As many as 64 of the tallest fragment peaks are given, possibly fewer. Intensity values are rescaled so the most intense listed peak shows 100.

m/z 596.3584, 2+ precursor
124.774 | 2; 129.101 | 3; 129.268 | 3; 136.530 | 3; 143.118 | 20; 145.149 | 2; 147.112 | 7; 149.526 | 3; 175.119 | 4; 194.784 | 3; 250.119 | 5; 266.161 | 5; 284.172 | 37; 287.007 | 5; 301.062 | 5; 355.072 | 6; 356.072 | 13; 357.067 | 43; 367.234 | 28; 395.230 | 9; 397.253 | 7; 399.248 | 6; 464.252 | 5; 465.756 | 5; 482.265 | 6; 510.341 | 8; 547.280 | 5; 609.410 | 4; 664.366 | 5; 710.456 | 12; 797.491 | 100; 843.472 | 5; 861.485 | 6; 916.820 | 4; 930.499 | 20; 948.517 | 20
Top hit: [Gln->pyro-Glu]-QLGISTVLIHK
P(correct): 0.99
PTMs: cyclisation to pyroglutamate on the N-terminus; Chemical formula: C55H94N14O15; Calculated mass: 1190.7023 Da; Matched intensity: 57%; Bond coverage: 7 of 10; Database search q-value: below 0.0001
Peak assignments:
y1-H2O+: 129.101
y1+: 147.112
y2-H2O+: 266.161
y2+: 284.172
a4+: 367.234
b4+: 395.230
y3+: 397.253
y7++: 399.248
b5-H2O+: 464.252
b5+: 482.265
y4+: 510.341
y5+: 609.410
b7-H2O+: 664.366
y6+: 710.456
y7+: 797.491

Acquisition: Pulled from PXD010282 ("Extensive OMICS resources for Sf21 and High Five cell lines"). Species in the dataset: Spodoptera frugiperda and Trichoplusia ni. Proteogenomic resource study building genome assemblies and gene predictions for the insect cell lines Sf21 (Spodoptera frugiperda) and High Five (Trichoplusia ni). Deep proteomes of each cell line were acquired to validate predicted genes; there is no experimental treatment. Sample details: strain: High Five; material: cells; extract: tryptic peptides, high pH reversed-phase prefractionated; method: MaxQuant Andromeda peak list, HCD FTMS. The protein sample was treated with trypsin for digestion. Note that fragments of known charge are reported as if singly charged.